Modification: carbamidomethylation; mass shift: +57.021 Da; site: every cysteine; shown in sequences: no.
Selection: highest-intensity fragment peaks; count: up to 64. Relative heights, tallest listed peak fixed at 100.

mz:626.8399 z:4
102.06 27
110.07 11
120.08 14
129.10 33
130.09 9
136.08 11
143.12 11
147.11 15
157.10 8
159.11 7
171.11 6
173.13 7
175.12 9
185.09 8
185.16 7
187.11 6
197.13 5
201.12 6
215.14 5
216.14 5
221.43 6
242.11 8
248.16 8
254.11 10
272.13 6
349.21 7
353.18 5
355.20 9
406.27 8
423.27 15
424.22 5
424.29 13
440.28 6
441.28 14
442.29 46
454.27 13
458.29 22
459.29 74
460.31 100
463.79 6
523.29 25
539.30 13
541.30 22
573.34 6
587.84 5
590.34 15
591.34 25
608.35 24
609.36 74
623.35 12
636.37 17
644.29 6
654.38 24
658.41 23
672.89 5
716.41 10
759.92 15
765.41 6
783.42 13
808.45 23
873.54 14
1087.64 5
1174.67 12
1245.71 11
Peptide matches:
#1 [Acetyl]-M[Oxidation]GTLVSLEPSSVASDVSKPVLTTK (90%)
Mods: acetylation on the N-terminus and oxidation on M1
Mass error: +8.5 ppm
Explained intensity: 25%
Cleavages seen: 12 of 23
From protein: Proteasome assembly chaperone 3 (PSMG3, Q9BT73)
Protein positions: 42-65
Taxon: Homo sapiens
Precursor neutral mass: 2503.330 Da
Order not fixed by the main ion series: M1-E8, D15-V16, S17-K18, P19-L21
Fragment ions: {"y1-H2O": 129.10, "immonium E": 102.06, "y6": 658.41, "y16²⁺": 808.45, "y1": 147.11, "y15²⁺": 759.92, "y8": 873.54, "y16³⁺": 539.30, "y11": 1174.67, "y12²⁺": 623.35, "y12": 1245.71, "y14²⁺": 716.41, "y1-NH3": 130.09, "y2": 248.16, "y3": 349.21, "y10": 1087.64, "y11²⁺": 587.84, "y13²⁺": 672.89}

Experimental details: The analysed material came from Homo sapiens. Experimental condition: material: liver tissue; method: LC-MS/MS, Q Exactive HF. Protein digestion was performed with trypsin. Fragmentation method: HCD.